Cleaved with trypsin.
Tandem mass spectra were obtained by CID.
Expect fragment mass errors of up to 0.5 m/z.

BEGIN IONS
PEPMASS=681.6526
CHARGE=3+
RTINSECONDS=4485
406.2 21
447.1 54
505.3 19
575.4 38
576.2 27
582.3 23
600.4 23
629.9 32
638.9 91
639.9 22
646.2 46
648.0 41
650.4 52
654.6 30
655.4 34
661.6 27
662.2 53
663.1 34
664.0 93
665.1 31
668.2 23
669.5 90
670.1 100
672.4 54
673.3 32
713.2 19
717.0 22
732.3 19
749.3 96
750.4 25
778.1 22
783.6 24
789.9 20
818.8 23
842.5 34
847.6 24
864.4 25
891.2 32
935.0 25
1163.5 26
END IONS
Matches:
* EDMLNQLYSSISSQSNAR [fairly confident, 90%]
Mods: none; Monoisotopic mass: 2041.9375 Da; Precursor mass error: -0.7 ppm; Explained intensity: 40%; Backbone bonds with an ion: 8 of 17; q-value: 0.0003; Stretches of unproven order: E1-L4, N5-L7, Y8-I11, N16-A17
Ion assignments:
- y4, 447.1
- y5, 575.4
- b10-H2O++, 582.3
- y11++, 600.4
- b11-H2O++, 638.9
- b11++, 648.0
- y6, 662.2
- b6-H2O, 713.2
- y7-NH3, 732.3
- y7, 749.3
- y7 isotope, 750.4
- y14++, 778.1
- b14-H2O++, 789.9
- b15++, 842.5
- b17++, 935.0
- b10-H2O, 1163.5